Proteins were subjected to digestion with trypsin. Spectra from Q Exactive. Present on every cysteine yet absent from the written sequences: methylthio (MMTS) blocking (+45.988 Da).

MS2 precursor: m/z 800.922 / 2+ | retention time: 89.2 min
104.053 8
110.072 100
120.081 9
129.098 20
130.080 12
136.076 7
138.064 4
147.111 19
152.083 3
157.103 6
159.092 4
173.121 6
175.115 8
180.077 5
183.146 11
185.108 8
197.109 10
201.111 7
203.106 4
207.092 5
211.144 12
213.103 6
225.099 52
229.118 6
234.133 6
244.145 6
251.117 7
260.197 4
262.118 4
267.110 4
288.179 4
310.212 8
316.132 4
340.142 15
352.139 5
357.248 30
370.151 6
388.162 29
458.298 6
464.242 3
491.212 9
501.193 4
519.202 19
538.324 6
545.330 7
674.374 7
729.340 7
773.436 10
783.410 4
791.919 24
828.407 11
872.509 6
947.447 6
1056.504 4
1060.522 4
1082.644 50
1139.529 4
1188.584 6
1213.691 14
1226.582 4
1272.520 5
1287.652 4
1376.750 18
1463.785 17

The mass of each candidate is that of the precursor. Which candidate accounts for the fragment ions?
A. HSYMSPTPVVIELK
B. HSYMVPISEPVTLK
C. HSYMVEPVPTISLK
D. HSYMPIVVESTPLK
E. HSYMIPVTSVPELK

Answer: D

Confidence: confident, 99%
Peak labels: 147.111 y1, 260.197 y2, 357.248 y3, 458.298 y4, 545.330 y5, 674.374 y6, 773.436 y7, 872.509 y8, 1082.644 y10, 1213.691 y11, 1376.750 y12, 1463.785 y13, 225.099 b2, 388.162 b3, 519.202 b4, 729.340 b6, 828.407 b7, 464.242 b8++, 370.151 b3-H2O, 501.193 b4-H2O, 1226.582 b11-H2O, 791.919 precursor-H2O++, 211.144 int PI, 229.118 int VE, 310.212 int PIV, 538.324 int PIVVE, 104.053 immonium M, 110.072 immonium H, 136.076 immonium Y